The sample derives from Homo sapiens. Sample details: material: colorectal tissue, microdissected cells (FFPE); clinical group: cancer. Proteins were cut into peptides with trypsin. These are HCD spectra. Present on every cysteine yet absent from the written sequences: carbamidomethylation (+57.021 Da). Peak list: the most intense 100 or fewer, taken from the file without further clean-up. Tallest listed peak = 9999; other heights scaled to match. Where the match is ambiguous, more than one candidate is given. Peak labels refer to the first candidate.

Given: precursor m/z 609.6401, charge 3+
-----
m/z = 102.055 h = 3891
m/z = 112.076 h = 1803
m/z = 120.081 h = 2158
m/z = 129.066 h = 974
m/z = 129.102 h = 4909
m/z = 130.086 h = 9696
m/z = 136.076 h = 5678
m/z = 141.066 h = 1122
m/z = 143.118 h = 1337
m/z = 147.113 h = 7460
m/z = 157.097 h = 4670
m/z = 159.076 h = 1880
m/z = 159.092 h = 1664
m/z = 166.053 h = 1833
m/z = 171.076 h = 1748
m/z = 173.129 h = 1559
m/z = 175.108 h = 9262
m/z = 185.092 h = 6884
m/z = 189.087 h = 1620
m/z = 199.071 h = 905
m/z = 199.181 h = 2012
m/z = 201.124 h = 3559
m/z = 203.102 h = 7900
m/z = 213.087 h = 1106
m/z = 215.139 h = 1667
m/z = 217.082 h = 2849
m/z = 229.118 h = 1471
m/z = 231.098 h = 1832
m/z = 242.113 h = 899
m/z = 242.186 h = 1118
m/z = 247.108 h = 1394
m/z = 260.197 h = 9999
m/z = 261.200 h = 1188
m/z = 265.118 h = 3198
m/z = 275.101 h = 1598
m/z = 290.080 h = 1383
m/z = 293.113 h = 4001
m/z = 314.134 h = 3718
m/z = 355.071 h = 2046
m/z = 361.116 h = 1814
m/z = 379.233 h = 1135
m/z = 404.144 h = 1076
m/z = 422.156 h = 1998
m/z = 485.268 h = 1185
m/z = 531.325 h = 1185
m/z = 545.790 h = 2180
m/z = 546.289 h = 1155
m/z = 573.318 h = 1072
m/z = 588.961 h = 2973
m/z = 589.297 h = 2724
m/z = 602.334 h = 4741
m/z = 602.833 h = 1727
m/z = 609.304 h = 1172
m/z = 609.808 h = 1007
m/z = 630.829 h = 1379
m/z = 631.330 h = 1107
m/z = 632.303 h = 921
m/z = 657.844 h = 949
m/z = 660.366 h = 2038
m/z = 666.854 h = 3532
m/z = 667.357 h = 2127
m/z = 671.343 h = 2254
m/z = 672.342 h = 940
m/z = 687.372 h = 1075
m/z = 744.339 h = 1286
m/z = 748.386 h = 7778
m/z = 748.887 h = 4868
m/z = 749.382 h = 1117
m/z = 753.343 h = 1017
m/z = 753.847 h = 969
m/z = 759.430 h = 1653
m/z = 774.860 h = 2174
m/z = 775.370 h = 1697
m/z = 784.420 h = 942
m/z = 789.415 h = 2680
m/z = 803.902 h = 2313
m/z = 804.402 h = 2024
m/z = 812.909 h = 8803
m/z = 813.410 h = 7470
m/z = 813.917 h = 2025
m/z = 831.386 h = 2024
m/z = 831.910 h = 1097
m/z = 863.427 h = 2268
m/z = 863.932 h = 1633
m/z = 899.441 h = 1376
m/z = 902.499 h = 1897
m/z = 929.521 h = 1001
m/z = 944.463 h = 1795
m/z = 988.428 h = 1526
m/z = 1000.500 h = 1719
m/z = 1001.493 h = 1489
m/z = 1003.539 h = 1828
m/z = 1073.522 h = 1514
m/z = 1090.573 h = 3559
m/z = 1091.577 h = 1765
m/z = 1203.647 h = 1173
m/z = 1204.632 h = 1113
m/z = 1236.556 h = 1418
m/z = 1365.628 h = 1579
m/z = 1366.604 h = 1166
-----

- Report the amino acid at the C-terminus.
  K, lysine.

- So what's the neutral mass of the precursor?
  Evaluating 3 × (m/z − 1.00728) gives 1825.898 Da.

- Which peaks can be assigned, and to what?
  immonium E = 102.055, y1-H2O+ = 129.102, y1-NH3+ = 130.086, immonium Y = 136.076, y1+ = 147.113, ST-H2O internal = 171.076, LS-CO internal = 173.129, a2+ = 175.108, b2-H2O+ = 185.092, ST internal = 189.087, LS internal = 201.124, b2+ = 203.102, TE-H2O internal = 213.087, TL internal = 215.139, DI internal = 229.118, TE internal = 231.098, y2-H2O+ = 242.186, y2+ = 260.197, y2+ M+1 = 261.200, EY-CO internal = 265.118, EY-H2O internal = 275.101, EY internal = 293.113, b3-H2O+ = 314.134, EYQ(deam)-H2O internal = 404.144, EYQ(deam) internal = 422.156, y4+ = 531.325, y9++ = 545.790, y9++ M+1 = 546.289, y10++ = 602.334, y10++ M+1 = 602.833, y11-H2O++ = 657.844, y5+ = 660.366, y11++ = 666.854, y11++ M+1 = 667.357, y12++ = 748.386, y12++ M+1 = 748.887, y12++ M+2 = 749.382, y6+ = 789.415, y13-H2O++ = 803.902, y13-H2O++ M+1 = 804.402, y13++ = 812.909, y13++ M+1 = 813.410, y13++ M+2 = 813.917, y14++ = 863.427, y14++ M+1 = 863.932, y7+ = 902.499, y8+ = 1003.539, y9+ = 1090.573, y9+ M+1 = 1091.577, y10+ = 1203.647

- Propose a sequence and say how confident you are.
  TTEYQ(deam)LSTLEERDIK [0.99]

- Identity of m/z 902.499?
  Peak at m/z 902.499, assigned y7+: the last 7 residues (LEERDIK), charge 1+.

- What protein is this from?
  Keratin, type I cytoskeletal 20 (KRT20, P35900), residues 381 to 395.